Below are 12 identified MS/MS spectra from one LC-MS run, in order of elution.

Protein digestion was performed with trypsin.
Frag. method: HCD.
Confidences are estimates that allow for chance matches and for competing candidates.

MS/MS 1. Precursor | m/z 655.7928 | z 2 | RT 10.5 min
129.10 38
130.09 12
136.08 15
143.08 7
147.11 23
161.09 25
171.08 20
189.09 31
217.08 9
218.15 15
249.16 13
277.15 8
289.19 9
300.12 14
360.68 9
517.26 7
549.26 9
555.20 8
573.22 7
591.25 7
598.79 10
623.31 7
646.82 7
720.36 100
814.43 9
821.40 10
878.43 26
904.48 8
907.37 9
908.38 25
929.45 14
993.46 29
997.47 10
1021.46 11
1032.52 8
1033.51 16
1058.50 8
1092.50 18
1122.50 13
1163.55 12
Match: TSEDGTPSEM(+15.99)LK (99%)
Mass error: +0.2 ppm | Observed mass: 1309.571 Da
Explained peaks:
| m/z | ion |
|---|---|
| 129.10 | y1-18 |
| 130.09 | y1-17 |
| 147.11 | y1 |
| 161.09 | a2 |
| 171.08 | b2-18 |
| 189.09 | b2 |
| 217.08 | SE internal |
| 300.12 | b3-18 |
| 360.68 | y6^2+ |
| 573.22 | b6-18 |
| 623.31 | y5 |
| 720.36 | y6 |
| 814.43 | y8-64 |
| 821.40 | y7 |
| 878.43 | y8 |
| 929.45 | y9-64 |
| 993.46 | y9 |
| 1058.50 | y10-64 |
| 1122.50 | y10 |

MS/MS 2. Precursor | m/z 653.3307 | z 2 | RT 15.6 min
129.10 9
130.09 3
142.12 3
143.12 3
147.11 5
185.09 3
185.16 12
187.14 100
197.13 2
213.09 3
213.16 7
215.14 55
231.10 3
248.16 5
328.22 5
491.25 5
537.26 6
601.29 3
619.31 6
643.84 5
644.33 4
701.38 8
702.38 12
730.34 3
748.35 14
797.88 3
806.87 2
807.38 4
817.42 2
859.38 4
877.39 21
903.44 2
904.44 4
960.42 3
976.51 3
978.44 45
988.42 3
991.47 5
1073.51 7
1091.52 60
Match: TILTEEQNETK (99%)
Mass error: +0.7 ppm | Observed mass: 1304.647 Da
Explained peaks:
| m/z | ion |
|---|---|
| 129.10 | y1-18 |
| 130.09 | y1-17 |
| 147.11 | y1 |
| 187.14 | a2 |
| 197.13 | b2-18 |
| 213.09 | TE-18 internal |
| 215.14 | b2 |
| 231.10 | TE internal |
| 248.16 | y2 |
| 328.22 | b3 |
| 491.25 | y4 |
| 537.26 | y9-18^2+ |
| 601.29 | y5-18 |
| 619.31 | y5 |
| 730.34 | y6-18 |
| 748.35 | y6 |
| 859.38 | y7-18 |
| 877.39 | y7 |
| 978.44 | y8 |
| 1073.51 | y9-18 |
| 1091.52 | y9 |

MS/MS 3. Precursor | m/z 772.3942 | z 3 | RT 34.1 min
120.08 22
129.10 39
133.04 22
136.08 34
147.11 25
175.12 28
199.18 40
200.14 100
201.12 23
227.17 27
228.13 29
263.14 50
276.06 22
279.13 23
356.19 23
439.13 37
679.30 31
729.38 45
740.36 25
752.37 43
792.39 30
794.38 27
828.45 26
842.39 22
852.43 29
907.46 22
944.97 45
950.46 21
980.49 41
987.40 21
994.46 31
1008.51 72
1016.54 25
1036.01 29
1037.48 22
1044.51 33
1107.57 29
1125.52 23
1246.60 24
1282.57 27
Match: NIQAGQSISAVDDGSEAQKAGLR (90%)
Mass error: +4.1 ppm | Observed mass: 2314.161 Da
Explained peaks:
| m/z | ion |
|---|---|
| 175.12 | y1 |
| 200.14 | a2 |
| 201.12 | SI internal |
| 228.13 | b2 |
| 356.19 | b3 |
| 752.37 | y15^2+ |
| 852.43 | y17^2+ |
| 944.97 | y19^2+ |
| 980.49 | y20^2+ |
| 1016.54 | y10 |
| 1036.01 | y21-17^2+ |
| 1044.51 | y21^2+ |
| 1246.60 | y12 |

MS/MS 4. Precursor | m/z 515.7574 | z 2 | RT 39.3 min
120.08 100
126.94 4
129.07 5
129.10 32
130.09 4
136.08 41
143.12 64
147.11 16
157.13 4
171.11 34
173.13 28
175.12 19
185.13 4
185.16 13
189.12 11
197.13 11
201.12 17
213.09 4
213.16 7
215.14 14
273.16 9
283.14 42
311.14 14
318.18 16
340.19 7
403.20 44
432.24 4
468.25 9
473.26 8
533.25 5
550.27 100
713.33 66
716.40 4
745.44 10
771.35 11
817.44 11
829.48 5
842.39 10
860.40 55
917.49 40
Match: GIFYFGGNR (99%)
Mass error: -2.9 ppm | Observed mass: 1029.500 Da
Explained peaks:
| m/z | ion |
|---|---|
| 120.08 | imm. F |
| 136.08 | imm. Y |
| 143.12 | a2 |
| 171.11 | b2 |
| 175.12 | y1 |
| 283.14 | FY-28 internal |
| 311.14 | FY internal |
| 318.18 | b3 |
| 403.20 | y4 |
| 533.25 | y5-17 |
| 550.27 | y5 |
| 713.33 | y6 |
| 860.40 | y7 |

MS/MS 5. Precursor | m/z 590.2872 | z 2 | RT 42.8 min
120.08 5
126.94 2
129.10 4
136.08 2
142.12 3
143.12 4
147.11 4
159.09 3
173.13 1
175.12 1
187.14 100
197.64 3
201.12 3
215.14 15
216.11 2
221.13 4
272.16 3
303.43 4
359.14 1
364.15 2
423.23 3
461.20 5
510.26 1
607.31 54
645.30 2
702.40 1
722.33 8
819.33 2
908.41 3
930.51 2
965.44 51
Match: TIGWDPSFEK (99%)
Mass error: -0.8 ppm | Observed mass: 1178.560 Da
Explained peaks:
| m/z | ion |
|---|---|
| 120.08 | imm. F |
| 129.10 | y1-18 |
| 147.11 | y1 |
| 159.09 | imm. W |
| 187.14 | a2 |
| 215.14 | b2 |
| 272.16 | b3 |
| 359.14 | GWD internal |
| 364.15 | SFE internal |
| 423.23 | y3 |
| 461.20 | PSFE internal |
| 510.26 | y4 |
| 607.31 | y5 |
| 722.33 | y6 |
| 908.41 | y7 |
| 965.44 | y8 |

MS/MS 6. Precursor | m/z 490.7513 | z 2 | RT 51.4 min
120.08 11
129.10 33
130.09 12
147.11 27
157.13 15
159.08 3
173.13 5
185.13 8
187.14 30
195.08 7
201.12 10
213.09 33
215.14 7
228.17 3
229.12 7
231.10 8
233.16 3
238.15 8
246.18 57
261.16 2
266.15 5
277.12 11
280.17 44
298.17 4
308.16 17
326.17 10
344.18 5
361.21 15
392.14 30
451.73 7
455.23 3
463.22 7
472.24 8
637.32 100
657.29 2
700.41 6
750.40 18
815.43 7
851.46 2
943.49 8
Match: (+42.01)-STLFEDVK (99%)
Mass error: +1.9 ppm | Observed mass: 979.488 Da
Explained peaks:
| m/z | ion |
|---|---|
| 120.08 | imm. F |
| 129.10 | y1-18 |
| 130.09 | y1-17 |
| 147.11 | y1 |
| 187.14 | TL-28 internal |
| 213.09 | b2-18 |
| 215.14 | TL internal |
| 228.17 | y2-18 |
| 231.10 | b2 |
| 233.16 | LF-28 internal |
| 246.18 | y2 |
| 261.16 | LF internal |
| 277.12 | FE internal |
| 326.17 | b3-18 |
| 344.18 | b3 |
| 361.21 | y3 |
| 392.14 | FED internal |
| 472.24 | y4-18 |
| 637.32 | y5 |
| 750.40 | y6 |
| 851.46 | y7 |

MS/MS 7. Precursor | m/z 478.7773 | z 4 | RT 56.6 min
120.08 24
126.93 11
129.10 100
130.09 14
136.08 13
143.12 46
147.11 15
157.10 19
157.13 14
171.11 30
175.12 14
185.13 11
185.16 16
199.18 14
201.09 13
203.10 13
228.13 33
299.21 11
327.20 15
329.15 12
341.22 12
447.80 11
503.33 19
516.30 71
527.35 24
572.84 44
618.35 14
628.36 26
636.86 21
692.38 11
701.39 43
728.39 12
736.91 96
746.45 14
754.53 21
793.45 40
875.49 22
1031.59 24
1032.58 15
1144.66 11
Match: VAGVIAEQLGVEKDKVTR (99%)
Mass error: +0.6 ppm | Observed mass: 1911.080 Da
Explained peaks:
| m/z | ion |
|---|---|
| 129.10 | GV-28 internal |
| 143.12 | a2 |
| 157.10 | GV internal |
| 157.13 | IA-28 internal |
| 171.11 | b2 |
| 175.12 | y1 |
| 185.13 | IA internal |
| 201.09 | AE internal |
| 228.13 | b3 |
| 299.21 | a4 |
| 327.20 | b4 |
| 329.15 | AEQ internal |
| 341.22 | AGVI internal |
| 503.33 | y4 |
| 516.30 | y9^2+ |
| 572.84 | y10^2+ |
| 618.35 | y5 |
| 628.36 | y11-17^2+ |
| 636.86 | y11^2+ |
| 692.38 | y12-18^2+ |
| 701.39 | y12^2+ |
| 728.39 | y13-17^2+ |
| 736.91 | y13^2+ |
| 746.45 | y6 |
| 793.45 | y14^2+ |
| 875.49 | y7 |
| 1031.59 | y9 |
| 1144.66 | y10 |

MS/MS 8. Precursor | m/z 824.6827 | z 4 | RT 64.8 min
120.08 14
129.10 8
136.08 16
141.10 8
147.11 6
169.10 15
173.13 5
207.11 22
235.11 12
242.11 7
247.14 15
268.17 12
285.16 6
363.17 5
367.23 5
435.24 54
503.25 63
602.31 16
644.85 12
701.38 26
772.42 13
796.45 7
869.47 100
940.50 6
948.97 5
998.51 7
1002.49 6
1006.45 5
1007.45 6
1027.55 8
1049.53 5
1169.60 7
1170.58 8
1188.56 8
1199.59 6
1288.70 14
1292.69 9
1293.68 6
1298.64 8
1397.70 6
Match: AYQGFLEFKDVVEKNQVTTASAPAVVPSGDK (90%)
Mass error: +7.4 ppm | Observed mass: 3294.702 Da
Explained peaks:
| m/z | ion |
|---|---|
| 120.08 | imm. F |
| 129.10 | y1-18 |
| 136.08 | imm. Y |
| 141.10 | AP-28 internal |
| 147.11 | y1 |
| 169.10 | AP internal |
| 207.11 | a2 |
| 235.11 | b2 |
| 242.11 | PSG internal |
| 268.17 | PAV internal |
| 363.17 | b3 |
| 367.23 | PAVV internal |
| 435.24 | y9^2+ |
| 503.25 | y5 |
| 602.31 | y6 |
| 701.38 | y7 |
| 772.42 | y8 |
| 869.47 | y9 |
| 940.50 | y10 |
| 948.97 | b16^2+ |
| 998.51 | b17^2+ |
| 1027.55 | y11 |
| 1169.60 | b21-18^2+ |
| 1199.59 | b10 |
| 1298.64 | b11 |
| 1397.70 | b12 |

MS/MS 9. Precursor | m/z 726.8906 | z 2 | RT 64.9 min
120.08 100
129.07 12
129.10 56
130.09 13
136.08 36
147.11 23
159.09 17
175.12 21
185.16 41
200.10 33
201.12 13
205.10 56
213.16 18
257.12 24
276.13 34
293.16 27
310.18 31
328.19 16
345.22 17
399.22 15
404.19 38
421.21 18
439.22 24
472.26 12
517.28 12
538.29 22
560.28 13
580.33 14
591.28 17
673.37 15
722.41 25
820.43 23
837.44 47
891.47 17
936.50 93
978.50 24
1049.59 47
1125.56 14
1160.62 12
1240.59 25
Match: FGAQIVDALVEYK (99%)
Mass error: +0.4 ppm | Observed mass: 1451.767 Da
Explained peaks:
| m/z | ion |
|---|---|
| 120.08 | imm. F |
| 129.07 | GA internal |
| 129.10 | y1-18 |
| 130.09 | y1-17 |
| 136.08 | imm. Y |
| 147.11 | y1 |
| 185.16 | IV-28 internal |
| 200.10 | AQ internal |
| 205.10 | b2 |
| 213.16 | IV internal |
| 257.12 | GAQ internal |
| 276.13 | b3 |
| 310.18 | y2 |
| 328.19 | IVD internal |
| 399.22 | IVDA internal |
| 404.19 | b4 |
| 421.21 | y3-18 |
| 439.22 | y3 |
| 517.28 | b5 |
| 538.29 | y4 |
| 580.33 | y10-18^2+ |
| 722.41 | y6 |
| 837.44 | y7 |
| 936.50 | y8 |
| 1049.59 | y9 |
| 1160.62 | y10-17 |

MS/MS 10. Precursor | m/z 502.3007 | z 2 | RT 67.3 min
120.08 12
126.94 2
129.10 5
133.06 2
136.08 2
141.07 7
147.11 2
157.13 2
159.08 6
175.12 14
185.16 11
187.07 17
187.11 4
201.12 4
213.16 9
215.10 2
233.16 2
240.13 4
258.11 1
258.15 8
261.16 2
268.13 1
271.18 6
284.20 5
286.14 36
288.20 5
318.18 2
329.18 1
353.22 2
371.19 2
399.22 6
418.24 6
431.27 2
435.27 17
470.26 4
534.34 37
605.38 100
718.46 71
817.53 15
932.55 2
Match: ADVLAVFLR (99%)
Mass error: +0.6 ppm | Observed mass: 1002.587 Da
Explained peaks:
| m/z | ion |
|---|---|
| 120.08 | imm. F |
| 159.08 | a2 |
| 175.12 | y1 |
| 185.16 | VL-28 internal |
| 187.07 | b2 |
| 187.11 | DV-28 internal |
| 213.16 | VL internal |
| 215.10 | DV internal |
| 233.16 | FL-28 internal |
| 258.15 | a3 |
| 261.16 | FL internal |
| 268.13 | b3-18 |
| 271.18 | y2-17 |
| 284.20 | VLA internal |
| 286.14 | b3 |
| 288.20 | y2 |
| 318.18 | AVF internal |
| 399.22 | b4 |
| 418.24 | y3-17 |
| 431.27 | LAVF internal |
| 435.27 | y3 |
| 470.26 | b5 |
| 534.34 | y4 |
| 605.38 | y5 |
| 718.46 | y6 |
| 817.53 | y7 |
| 932.55 | y8 |

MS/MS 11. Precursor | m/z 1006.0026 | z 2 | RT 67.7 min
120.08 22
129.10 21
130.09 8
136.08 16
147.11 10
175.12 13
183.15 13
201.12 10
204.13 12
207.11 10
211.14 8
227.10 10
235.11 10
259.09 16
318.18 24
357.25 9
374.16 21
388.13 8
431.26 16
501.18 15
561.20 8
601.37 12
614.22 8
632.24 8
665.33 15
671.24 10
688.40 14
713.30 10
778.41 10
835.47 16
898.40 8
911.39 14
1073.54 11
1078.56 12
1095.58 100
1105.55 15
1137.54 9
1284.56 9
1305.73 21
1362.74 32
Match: SFDNGGAGPIPYFSGIINGK (99%)
Mass error: +3.0 ppm | Observed mass: 2009.991 Da
Explained peaks:
| m/z | ion |
|---|---|
| 120.08 | imm. F |
| 129.10 | y1-18 |
| 130.09 | y1-17 |
| 136.08 | imm. Y |
| 147.11 | y1 |
| 183.15 | PI-28 internal |
| 204.13 | y2 |
| 207.11 | a2 |
| 211.14 | PI internal |
| 235.11 | b2 |
| 318.18 | y3 |
| 431.26 | y4 |
| 561.20 | b6-17 |
| 601.37 | y6 |
| 632.24 | b7-17 |
| 665.33 | PYFSGI internal |
| 688.40 | y7 |
| 835.47 | y8 |
| 898.40 | b10-18 |
| 1078.56 | y10-17 |
| 1095.58 | y10 |
| 1305.73 | y12 |
| 1362.74 | y13 |

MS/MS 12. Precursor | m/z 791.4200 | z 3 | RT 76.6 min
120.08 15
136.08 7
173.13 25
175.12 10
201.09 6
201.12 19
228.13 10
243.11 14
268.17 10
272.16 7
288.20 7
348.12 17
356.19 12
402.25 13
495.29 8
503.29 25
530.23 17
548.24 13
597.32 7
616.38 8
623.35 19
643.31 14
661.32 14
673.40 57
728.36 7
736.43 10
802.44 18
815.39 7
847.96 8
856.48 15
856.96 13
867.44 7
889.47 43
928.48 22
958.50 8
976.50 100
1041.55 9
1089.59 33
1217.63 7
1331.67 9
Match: SIAEM(+15.99)LPGILNQLSSEGLTNLR (99%)
Mass error: -1.5 ppm | Observed mass: 2371.238 Da
Explained peaks:
| m/z | ion |
|---|---|
| 173.13 | a2 |
| 175.12 | y1 |
| 201.09 | AE internal |
| 201.12 | b2 |
| 228.13 | LN internal |
| 243.11 | NQ internal |
| 268.17 | LPG internal |
| 272.16 | b3 |
| 288.20 | y2 |
| 348.12 | AEM(+15.99) internal |
| 356.19 | LNQ internal |
| 402.25 | y3 |
| 495.29 | PGILN internal |
| 503.29 | y4 |
| 530.23 | b5-18 |
| 548.24 | b5 |
| 597.32 | b6-64 |
| 616.38 | y5 |
| 623.35 | PGILNQ internal |
| 643.31 | b6-18 |
| 661.32 | b6 |
| 673.40 | y6 |
| 802.44 | y7 |
| 815.39 | b8 |
| 847.96 | y16-17^2+ |
| 856.48 | y16^2+ |
| 889.47 | y8 |
| 928.48 | b9 |
| 958.50 | y9-18 |
| 976.50 | y9 |
| 1041.55 | b10 |
| 1089.59 | y10 |
| 1217.63 | y11 |
| 1331.67 | y12 |